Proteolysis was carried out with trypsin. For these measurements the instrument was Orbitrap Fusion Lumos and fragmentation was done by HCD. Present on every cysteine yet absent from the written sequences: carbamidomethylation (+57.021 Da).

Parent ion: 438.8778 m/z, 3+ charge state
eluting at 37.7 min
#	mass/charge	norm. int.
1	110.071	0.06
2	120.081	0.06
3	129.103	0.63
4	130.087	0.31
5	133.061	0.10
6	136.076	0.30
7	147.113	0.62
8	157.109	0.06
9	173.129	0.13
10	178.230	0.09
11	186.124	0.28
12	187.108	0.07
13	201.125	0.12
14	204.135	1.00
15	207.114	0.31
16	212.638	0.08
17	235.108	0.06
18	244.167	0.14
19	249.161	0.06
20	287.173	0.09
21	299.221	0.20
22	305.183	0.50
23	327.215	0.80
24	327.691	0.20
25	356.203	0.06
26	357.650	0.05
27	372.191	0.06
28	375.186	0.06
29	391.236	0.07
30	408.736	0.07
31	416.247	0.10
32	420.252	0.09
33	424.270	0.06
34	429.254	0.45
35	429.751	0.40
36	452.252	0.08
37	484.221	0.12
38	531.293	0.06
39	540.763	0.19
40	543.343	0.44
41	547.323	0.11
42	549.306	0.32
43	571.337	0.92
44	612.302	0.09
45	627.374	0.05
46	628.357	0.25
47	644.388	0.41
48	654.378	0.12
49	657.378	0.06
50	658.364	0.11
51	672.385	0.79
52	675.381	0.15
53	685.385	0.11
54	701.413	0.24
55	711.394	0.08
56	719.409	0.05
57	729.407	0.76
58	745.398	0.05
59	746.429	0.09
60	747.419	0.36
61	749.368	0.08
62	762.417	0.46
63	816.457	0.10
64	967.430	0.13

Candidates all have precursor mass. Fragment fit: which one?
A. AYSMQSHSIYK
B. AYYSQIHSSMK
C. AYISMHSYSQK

The answer is C. A count of matched b and y ions gives 3 for A, 3 for B and 8 for C.

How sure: firm
Peak identities: 110.071 = imm. H | 129.103 = y1-H2O | 130.087 = y1-NH3 | 136.076 = imm. Y | 147.113 = y1 | 207.114 = a2 | 235.108 = b2 | 375.186 = y6^2+ | 484.221 = y8^2+ | 540.763 = y9^2+ | 612.302 = y5 | 749.368 = y6 | 967.430 = y8